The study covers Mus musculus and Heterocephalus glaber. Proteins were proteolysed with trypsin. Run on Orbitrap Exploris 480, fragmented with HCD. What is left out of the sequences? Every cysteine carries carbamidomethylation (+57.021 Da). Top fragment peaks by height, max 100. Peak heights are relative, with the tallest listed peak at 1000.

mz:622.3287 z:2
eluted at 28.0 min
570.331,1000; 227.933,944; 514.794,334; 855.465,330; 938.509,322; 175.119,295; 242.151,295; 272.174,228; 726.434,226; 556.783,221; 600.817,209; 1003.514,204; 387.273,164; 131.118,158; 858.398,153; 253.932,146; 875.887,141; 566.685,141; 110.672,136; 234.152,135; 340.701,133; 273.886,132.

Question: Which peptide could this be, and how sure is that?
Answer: LQM(+15.99)EGVPLGQR
Assignment confidence: confident, 99%

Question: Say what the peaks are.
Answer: 175.119: y1; 242.151: b2; 556.783: y10-H2O++; 570.331: y5; 726.434: y7; 855.465: y8; 938.509: y9-CH4SO

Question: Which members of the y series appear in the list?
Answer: y1, y5, y7 and y8.

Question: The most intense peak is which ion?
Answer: The identity of the m/z 570.331 peak is y5: the last 5 residues (PLGQR), charge 1+.

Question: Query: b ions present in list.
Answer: b2.

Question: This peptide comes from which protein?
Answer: Tetratricopeptide repeat protein 38 (Ttc38, A3KMP2, Mus musculus), residues 298 to 308.